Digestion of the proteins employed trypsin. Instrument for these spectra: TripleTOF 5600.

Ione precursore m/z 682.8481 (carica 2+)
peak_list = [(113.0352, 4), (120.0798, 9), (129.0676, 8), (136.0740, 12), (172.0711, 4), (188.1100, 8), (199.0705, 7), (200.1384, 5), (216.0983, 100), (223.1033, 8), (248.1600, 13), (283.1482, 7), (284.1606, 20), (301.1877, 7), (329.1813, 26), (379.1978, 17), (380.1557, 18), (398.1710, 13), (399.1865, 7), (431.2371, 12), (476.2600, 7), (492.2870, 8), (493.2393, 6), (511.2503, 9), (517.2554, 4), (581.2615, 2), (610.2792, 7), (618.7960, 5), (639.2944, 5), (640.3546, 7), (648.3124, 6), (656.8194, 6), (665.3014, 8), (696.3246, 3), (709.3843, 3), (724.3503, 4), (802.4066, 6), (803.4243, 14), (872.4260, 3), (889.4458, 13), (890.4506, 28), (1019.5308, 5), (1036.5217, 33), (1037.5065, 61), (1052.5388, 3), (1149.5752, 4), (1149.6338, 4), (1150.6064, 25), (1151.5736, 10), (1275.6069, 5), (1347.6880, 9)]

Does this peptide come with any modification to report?
Modifications to report: none.

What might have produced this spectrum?
  TNIFSYFLMTK (high, 99%)

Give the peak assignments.
216.0983 b2 | 1036.5217 y8 | 329.1813 b3 | 379.1978 y3 | 398.1710 internal FSY | 248.1600 y2 | 889.4458 y7 | 136.0740 imm. Y | 511.2503 internal IFSY | 120.0798 imm. F | 492.2870 y4 | 301.1877 a3 | 199.0705 b2-NH3 | 802.4066 y6 | 872.4260 y7-NH3

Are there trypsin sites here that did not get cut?
No.

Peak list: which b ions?
b2 and b3.

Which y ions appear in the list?
y2, y3, y4, y6, y7 and y8.